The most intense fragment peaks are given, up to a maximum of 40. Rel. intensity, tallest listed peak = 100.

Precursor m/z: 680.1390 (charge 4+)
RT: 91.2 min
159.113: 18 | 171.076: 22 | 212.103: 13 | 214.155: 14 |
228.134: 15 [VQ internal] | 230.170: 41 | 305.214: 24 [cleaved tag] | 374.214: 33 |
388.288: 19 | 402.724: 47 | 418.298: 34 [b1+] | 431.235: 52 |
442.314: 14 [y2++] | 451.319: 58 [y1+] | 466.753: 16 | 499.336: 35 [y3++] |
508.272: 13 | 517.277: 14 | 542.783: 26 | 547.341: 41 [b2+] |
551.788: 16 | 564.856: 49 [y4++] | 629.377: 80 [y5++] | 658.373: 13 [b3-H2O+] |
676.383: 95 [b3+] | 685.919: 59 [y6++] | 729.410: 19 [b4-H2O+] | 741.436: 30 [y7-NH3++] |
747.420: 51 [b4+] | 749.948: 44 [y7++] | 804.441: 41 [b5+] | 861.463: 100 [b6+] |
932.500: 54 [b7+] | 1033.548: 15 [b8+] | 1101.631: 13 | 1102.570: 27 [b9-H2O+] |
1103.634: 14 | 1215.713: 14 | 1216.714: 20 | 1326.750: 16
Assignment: (tmtpro)-LEEAGGATSVQIEMNK(tmtpro)K(tmtpro), very high
Mods: a TMTpro tag on the N-terminus, a TMTpro tag on K16 and a TMTpro tag on K17
Formula: C99[13C]21H204N24[15N]6O37S
Calculated monoisotopic mass: 2716.5251 Da
Intensity explained: 68%
Cleavages seen: 15 of 16
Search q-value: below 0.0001
Measured neutral mass: 2716.527 Da
Order taken from the database: S9-V10

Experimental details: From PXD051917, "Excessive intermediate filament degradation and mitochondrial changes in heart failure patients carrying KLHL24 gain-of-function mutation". Sample species: Homo sapiens. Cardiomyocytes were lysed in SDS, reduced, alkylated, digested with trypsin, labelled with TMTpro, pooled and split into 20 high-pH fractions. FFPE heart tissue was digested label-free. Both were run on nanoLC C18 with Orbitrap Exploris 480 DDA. Proteins were digested with trypsin. Acquisition details: instrument Orbitrap Exploris 480, fragmentation HCD.